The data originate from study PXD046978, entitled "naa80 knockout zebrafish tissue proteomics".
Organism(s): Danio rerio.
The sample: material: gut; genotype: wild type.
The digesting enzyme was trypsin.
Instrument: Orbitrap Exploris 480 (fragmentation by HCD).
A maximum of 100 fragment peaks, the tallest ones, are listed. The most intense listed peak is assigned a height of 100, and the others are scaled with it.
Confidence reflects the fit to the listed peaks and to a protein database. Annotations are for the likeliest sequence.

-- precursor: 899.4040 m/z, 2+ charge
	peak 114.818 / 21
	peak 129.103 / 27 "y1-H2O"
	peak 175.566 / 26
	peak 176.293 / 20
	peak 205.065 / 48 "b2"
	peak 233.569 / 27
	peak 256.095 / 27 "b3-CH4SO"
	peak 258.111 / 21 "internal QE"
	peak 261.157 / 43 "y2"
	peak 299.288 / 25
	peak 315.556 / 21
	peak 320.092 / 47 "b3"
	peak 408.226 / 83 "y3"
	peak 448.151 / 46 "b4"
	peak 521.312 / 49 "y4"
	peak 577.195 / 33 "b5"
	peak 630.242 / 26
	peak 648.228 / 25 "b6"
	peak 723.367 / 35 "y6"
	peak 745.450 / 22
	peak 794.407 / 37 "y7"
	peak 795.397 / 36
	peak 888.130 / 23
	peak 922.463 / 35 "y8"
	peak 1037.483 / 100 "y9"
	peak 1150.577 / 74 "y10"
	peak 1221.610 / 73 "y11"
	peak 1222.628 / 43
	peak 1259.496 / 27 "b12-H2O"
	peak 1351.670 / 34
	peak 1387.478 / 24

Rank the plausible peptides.
M[+15.9949]GDQEALDQASDIFNK - 0.99